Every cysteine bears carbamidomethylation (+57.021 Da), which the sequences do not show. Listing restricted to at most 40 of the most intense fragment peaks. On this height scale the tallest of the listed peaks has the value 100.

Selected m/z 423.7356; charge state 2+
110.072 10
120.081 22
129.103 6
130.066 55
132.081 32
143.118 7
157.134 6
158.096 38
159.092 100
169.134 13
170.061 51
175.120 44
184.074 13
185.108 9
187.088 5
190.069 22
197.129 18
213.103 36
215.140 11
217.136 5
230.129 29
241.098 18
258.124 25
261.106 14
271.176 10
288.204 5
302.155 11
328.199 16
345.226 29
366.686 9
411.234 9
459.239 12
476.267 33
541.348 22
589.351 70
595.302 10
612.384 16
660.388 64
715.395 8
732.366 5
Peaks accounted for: 159.092: Imm-W | 175.120: y(1) | 230.129: a(2) | 258.124: b(2) | 271.176: y(2)-NH3 | 288.204: y(2) | 302.155: int LMG | 328.199: y(3)-NH3 | 345.226: y(3) | 459.239: y(4)-NH3 | 476.267: y(4) | 589.351: y(5) | 660.388: y(6)
Possible identities:
1. WALMGLR: high, 99%
Modified residues: none
Formula: C39H63N11O8S
Theoretical neutral mass: 845.4582 Da
Error: -1.8 ppm
Share of listed intensity explained: 49%
Bond coverage: 6 of 6
Source protein: Nucleolar protein 4 (NCU06217, Q7SBA6)
Protein positions: 615-621
Residues whose order the peaks leave open: none

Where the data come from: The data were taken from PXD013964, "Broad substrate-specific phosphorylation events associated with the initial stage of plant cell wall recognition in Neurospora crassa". The sample comes from Neurospora crassa. Conditions of this sample: strain: FGSC 2489; genotype: wild type; medium: Vogel's salts, pre-grown on 2% sucrose; treatment: D-xylose; dose: 2 mM; time: 2 minute. The sample was digested using trypsin. These spectra were measured on Q Exactive.